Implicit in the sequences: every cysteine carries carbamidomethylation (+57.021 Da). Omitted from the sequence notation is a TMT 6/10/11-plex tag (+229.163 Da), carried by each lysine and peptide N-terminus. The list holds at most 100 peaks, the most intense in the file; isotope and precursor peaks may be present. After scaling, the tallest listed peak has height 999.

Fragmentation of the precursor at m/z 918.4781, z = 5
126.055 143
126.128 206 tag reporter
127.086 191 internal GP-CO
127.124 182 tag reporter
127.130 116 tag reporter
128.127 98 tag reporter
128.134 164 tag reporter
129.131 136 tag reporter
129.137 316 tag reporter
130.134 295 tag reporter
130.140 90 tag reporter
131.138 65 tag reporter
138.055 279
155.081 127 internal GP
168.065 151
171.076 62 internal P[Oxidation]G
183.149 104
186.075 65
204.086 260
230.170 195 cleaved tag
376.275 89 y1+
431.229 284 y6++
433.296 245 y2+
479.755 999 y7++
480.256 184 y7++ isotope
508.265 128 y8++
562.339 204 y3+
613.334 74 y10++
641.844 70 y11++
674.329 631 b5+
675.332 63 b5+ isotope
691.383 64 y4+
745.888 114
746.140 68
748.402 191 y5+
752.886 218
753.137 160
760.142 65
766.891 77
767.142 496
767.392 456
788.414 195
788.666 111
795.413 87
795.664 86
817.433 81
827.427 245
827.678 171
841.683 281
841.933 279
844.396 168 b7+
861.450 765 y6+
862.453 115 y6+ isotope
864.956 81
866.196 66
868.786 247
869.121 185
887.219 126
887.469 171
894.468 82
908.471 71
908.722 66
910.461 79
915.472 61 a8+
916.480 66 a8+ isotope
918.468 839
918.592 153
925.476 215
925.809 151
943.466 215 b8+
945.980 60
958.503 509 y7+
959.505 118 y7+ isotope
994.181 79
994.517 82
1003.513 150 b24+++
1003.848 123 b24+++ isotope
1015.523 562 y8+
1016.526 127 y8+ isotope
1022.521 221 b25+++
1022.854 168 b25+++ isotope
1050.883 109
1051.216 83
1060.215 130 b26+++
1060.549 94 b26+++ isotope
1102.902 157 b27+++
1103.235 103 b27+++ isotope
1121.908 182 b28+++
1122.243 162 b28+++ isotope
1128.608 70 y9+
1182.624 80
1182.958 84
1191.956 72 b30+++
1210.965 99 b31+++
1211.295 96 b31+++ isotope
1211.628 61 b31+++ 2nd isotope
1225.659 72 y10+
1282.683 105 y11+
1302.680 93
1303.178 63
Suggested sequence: GQSGDP[Oxidation]GVP[Oxidation]GFKGEAGP[Oxidation]KGEP[Oxidation]GP[Oxidation]HGIQGPIGPP[Oxidation]GEEGK (prob. 0.55) / GQSGDP[Oxidation]GVPGFKGEAGP[Oxidation]KGEP[Oxidation]GP[Oxidation]H[Oxidation]GIQGPIGPP[Oxidation]GEEGK (prob. 0.10) / GQSGDP[Oxidation]GVP[Oxidation]GFKGEAGP[Oxidation]KGEP[Oxidation]GPH[Oxidation]GIQGPIGPP[Oxidation]GEEGK (prob. 0.05) / GQSGDP[Oxidation]GVP[Oxidation]GFKGEAGPKGEP[Oxidation]GP[Oxidation]H[Oxidation]GIQGPIGPP[Oxidation]GEEGK (prob. 0.05) / something else (prob. 0.25)
Too few site-determining ions to place the modification firmly.
Precursor neutral mass: 4587.354 Da

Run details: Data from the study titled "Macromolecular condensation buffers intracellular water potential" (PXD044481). The sample analysed here came from Mus musculus. Experimental condition: material: primary lung fibroblasts; tmt channels: control, hypoosmotic, hyperosmotic, low temperature, high temperature (duplicates) mixed in one run. The peptides result from digestion with trypsin. Data were collected with HCD fragmentation on Q Exactive.